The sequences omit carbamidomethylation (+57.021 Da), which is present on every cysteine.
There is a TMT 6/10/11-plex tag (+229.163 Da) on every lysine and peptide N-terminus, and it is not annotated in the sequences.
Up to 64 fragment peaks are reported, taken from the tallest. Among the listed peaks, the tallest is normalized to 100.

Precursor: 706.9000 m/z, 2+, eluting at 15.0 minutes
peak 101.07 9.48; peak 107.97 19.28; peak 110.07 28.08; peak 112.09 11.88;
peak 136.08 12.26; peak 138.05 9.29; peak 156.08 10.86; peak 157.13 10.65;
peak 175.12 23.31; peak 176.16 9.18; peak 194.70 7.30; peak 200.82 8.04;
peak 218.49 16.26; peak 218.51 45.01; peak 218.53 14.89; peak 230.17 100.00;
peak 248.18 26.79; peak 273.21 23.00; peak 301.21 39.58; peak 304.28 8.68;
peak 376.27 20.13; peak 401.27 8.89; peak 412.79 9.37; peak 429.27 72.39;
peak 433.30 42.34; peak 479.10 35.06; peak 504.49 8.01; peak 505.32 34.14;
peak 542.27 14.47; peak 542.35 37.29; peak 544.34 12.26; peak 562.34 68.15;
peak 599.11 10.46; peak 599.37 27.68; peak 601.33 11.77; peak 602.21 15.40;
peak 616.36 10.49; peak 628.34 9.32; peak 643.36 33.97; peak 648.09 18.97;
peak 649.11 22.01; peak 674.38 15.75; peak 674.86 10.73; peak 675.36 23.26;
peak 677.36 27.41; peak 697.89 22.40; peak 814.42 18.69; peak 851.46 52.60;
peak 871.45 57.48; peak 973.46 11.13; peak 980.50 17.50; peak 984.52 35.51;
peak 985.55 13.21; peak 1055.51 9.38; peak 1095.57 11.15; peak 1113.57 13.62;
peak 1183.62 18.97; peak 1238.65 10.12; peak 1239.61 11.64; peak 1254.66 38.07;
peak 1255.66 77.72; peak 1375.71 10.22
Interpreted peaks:
  101.07 immonium Q
  110.07 immonium H
  230.17 tag ion
  273.21 a1
  301.21 b1
  376.27 y1
  401.27 a2
  429.27 b2
  433.30 y2
  542.35 b3
  562.34 y3
  599.37 b4
  677.36 y4
  697.89 precursor-H2O^2+
  814.42 y5
  851.46 b6
  871.45 y6
  980.50 b7
  984.52 y7
  1095.57 y8-NH3
Peptide call: AQLGHDEGK
Confidence in the match: 0.99
Other candidates: none in contention
Modifications: only the fixed ones
Precursor error: +2.1 ppm
Bonds covered: 8 of 8
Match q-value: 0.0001
Neutral mass: 1411.785 Da

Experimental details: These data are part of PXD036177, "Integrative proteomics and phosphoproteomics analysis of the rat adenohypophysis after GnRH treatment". The sample under study is from Rattus norvegicus. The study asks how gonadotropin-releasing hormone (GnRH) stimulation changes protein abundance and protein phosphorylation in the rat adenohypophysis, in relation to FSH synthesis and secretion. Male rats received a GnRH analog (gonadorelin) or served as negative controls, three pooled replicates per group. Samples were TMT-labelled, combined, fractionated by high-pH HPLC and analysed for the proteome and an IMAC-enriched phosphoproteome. Sample details: material: adenohypophysis; multiplexed conditions: negative control and GnRH (gonadorelin) treated. Digestion was done with trypsin. Fragment spectra were generated by HCD and measured on Q Exactive HF.